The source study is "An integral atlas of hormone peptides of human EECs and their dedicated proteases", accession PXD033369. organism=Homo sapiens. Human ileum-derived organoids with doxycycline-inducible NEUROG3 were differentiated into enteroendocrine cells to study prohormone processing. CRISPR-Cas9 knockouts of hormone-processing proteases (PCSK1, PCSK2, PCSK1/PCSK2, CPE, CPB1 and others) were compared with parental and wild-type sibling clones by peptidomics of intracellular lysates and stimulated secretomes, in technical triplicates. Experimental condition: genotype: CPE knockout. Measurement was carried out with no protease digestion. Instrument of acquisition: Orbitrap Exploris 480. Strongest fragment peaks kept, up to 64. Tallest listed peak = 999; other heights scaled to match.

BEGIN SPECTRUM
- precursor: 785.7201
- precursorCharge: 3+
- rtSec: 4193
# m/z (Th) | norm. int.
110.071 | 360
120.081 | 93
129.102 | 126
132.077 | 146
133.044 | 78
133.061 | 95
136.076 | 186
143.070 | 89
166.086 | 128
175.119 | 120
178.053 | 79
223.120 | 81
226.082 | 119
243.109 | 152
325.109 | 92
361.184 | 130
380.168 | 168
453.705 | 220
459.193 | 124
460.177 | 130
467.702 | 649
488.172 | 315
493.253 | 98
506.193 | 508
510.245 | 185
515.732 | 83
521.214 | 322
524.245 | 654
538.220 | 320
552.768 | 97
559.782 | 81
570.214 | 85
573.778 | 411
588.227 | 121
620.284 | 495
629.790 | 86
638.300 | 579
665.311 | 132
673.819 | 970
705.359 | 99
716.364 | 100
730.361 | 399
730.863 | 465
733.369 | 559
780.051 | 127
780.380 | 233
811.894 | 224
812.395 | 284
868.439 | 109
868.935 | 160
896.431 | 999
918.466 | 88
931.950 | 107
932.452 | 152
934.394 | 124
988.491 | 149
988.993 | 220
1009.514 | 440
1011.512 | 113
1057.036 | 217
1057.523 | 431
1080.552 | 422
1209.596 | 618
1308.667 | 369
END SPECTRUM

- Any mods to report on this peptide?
  The answer is yes: carbamidomethylation on C5 and carbamidomethylation on C17.

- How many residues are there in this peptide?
  20 residues long.

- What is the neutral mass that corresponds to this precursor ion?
  Neutral mass = 3 × (m/z − 1.00728) = 2354.138 Da.

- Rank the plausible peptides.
  NQHLC[Carbamidomethyl]GSHLVEALYLVC[Carbamidomethyl]GER
P(correct): 99%
Lower-ranked matches: none

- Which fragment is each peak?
  110.07,Imm-H
133.04,Imm-C(cam)
136.08,Imm-Y
175.12,y1
226.08,b2-17
243.11,b2
361.18,y3
380.17,b3
459.19,b8-17^2
467.70,b8^2
493.25,b4
515.73,b9-17^2
521.21,y4
524.25,b9^2
573.78,b10^2
620.28,y5
629.79,b11-17^2
638.30,b11^2
665.31,b12-17^2
673.82,b12^2
730.36,b13^2
730.86,b13^2 isotope
733.37,y6
811.89,b14^2
812.40,b14^2 isotope
868.44,b15^2
868.94,b15^2 isotope
896.43,y7
931.95,y16^2
932.45,y16^2 isotope
934.39,b8
988.49,y17^2
988.99,y17^2 isotope
1009.51,y8
1080.55,y9
1209.60,y10
1308.67,y11